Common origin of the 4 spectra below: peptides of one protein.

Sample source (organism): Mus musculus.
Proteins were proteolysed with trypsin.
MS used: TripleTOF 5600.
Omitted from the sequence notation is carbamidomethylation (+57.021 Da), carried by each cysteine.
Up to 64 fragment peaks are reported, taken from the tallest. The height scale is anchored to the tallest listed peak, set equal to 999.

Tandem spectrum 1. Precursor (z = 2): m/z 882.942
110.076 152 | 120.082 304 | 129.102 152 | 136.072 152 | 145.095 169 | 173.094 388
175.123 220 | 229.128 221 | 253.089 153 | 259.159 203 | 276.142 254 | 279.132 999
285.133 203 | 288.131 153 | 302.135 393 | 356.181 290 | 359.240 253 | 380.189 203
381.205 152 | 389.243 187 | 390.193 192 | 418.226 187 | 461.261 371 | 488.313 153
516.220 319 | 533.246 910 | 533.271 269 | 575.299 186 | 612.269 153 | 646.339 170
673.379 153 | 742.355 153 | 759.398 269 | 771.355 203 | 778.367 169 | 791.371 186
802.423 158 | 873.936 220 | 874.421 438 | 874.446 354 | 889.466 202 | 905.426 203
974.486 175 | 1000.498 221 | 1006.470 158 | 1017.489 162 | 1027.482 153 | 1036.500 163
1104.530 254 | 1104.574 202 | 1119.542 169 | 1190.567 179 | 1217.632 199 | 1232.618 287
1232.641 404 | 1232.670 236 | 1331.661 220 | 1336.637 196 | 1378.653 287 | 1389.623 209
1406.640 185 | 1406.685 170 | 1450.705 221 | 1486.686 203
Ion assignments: 359.24 = y3, 575.30 = y5, 791.37 = y7, 905.43 = y8, 1006.47 = y9, 1119.54 = y10, 1232.64 = y11, 418.23 = b3, 533.25 = b4, 646.34 = b5, 759.40 = b6, 974.49 = b8, 1190.57 = b10, 1406.64 = b12, 229.13 = y2-17, 516.22 = b4-17, 1389.62 = b12-17, 1378.65 = a12, 873.94 = parent-18^2, 874.45 = parent-17^2, 120.08 = immonium F
Peptide: RFNDLITNSESEIAR 99%

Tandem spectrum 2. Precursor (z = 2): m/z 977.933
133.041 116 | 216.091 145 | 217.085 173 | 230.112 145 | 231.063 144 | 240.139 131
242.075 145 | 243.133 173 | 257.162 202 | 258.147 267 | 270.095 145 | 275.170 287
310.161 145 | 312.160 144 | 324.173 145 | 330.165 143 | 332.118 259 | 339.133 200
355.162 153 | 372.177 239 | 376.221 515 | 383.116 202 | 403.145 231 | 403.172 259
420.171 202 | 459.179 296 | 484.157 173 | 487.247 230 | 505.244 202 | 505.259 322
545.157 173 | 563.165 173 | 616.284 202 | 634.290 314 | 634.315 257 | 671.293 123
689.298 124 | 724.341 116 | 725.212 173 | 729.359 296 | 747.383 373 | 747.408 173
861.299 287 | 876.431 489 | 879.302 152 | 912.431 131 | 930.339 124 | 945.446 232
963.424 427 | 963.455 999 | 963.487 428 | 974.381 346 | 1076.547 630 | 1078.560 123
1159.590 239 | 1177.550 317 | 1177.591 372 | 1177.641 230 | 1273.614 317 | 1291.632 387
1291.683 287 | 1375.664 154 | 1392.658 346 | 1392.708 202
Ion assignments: 275.17 = y2, 376.22 = y3, 505.26 = y4, 634.32 = y5, 747.38 = y6, 876.43 = y7, 963.46 = y8, 1076.55 = y9, 1177.59 = y10, 1291.63 = y11, 1392.71 = y12, 403.15 = b4, 563.17 = b5, 879.30 = b8, 257.16 = y2-18, 258.15 = y2-17, 487.25 = y4-18, 616.28 = y5-18, 945.45 = y8-18, 1159.59 = y10-18, 1273.61 = y11-18, 1375.66 = y12-17, 545.16 = b5-18, 861.30 = b8-18, 974.38 = b9-18, 230.11 = int TQ, 231.06 = int DD, 243.13 = int EL, 330.17 = int ISE, 372.18 = int ELE, 133.04 = immonium C(cam)
Peptide: ATDDCTNTISELEETQK 99%

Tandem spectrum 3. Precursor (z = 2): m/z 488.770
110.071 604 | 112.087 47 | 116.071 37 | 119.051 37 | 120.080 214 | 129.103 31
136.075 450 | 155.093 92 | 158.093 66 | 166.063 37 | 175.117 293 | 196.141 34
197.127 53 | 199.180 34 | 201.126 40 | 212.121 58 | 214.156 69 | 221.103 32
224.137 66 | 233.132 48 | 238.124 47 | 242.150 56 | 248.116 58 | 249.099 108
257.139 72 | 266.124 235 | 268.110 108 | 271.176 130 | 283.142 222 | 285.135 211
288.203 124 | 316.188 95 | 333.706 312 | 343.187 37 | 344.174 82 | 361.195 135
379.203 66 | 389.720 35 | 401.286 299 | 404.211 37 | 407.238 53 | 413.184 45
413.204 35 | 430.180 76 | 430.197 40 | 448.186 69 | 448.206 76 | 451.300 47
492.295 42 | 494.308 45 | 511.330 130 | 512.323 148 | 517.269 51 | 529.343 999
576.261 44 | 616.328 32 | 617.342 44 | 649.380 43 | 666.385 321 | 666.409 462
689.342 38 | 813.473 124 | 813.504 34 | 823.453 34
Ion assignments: 175.12 = y1, 288.20 = y2, 401.29 = y3, 529.34 = y4, 666.41 = y5, 333.71 = y5^2, 813.47 = y6, 407.24 = y6^2, 448.21 = b3, 576.26 = b4, 689.34 = b5, 158.09 = y1-17, 271.18 = y2-17, 512.32 = y4-17, 649.38 = y5-17, 430.18 = b3-18, 283.14 = a2, 214.16 = int QL-28, 242.15 = int QL, 257.14 = int FH-28, 266.12 = int HQ, 285.14 = int FH, 492.30 = int HQLL, 110.07 = immonium H, 112.09 = immonium R-17, 120.08 = immonium F, 136.08 = immonium Y
Peptide: YFHQLLR 99%

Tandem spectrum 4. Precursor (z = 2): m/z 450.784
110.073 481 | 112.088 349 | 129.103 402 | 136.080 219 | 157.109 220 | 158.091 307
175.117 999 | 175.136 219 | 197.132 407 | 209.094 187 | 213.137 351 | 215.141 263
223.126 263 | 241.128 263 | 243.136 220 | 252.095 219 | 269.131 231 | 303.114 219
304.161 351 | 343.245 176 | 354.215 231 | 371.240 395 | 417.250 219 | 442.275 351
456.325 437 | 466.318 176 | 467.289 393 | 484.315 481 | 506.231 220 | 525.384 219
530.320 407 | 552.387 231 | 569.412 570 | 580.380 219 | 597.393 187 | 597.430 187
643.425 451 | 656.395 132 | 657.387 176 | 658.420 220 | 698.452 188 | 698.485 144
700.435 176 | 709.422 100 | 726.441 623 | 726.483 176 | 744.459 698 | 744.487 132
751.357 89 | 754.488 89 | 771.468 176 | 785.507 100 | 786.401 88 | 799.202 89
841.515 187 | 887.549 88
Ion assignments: 175.12 = y1, 304.16 = y2, 417.25 = y3, 530.32 = y4, 643.43 = y5, 744.46 = y6, 371.24 = b3, 484.32 = b4, 726.44 = b6, 157.11 = y1-18, 158.09 = y1-17, 241.13 = b2-17, 354.22 = b3-17, 466.32 = b4-18, 467.29 = b4-17, 580.38 = b5-17, 709.42 = b6-17, 343.25 = a3, 456.33 = a4, 698.45 = a6, 442.28 = parent-17^2, 112.09 = immonium R-17
Peptide: RTILIER 99%

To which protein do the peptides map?
Coiled-coil domain-containing protein 40 (Ccdc40, Q8BI79).

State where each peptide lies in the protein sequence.
YFHQLLR (698-704), RFNDLITNSESEIAR (754-768), RTILIER (769-775), ATDDCTNTISELEETQK (1058-1074).

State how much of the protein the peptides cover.
Of 1192 residues, they cover 46 (4%).